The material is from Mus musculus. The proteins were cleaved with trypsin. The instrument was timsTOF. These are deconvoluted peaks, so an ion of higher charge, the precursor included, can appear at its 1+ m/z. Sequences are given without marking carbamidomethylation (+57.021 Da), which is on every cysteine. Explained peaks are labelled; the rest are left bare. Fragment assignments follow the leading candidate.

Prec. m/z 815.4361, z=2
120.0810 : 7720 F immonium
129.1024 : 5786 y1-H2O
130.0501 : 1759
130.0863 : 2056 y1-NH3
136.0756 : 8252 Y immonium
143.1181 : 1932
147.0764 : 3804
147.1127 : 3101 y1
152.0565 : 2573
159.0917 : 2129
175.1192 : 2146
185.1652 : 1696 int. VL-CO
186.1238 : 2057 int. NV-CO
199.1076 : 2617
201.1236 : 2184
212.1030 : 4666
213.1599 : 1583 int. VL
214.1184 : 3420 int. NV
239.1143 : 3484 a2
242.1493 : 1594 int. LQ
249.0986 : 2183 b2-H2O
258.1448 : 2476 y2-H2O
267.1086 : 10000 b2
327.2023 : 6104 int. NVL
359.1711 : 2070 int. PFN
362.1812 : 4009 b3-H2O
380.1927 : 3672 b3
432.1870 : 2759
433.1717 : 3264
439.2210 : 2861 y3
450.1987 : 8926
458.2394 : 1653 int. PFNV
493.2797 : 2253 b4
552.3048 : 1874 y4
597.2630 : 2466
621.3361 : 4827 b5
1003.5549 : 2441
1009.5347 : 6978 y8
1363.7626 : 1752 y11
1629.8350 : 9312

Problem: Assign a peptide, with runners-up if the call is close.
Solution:
1. HELLQPFNVLYEK (firm)

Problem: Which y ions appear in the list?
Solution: y1, y3, y4, y8 and y11.

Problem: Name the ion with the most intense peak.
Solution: The ion b2 accounts for m/z 267.1086: the first 2 residues (HE), charge 1+.

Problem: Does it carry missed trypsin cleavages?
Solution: No.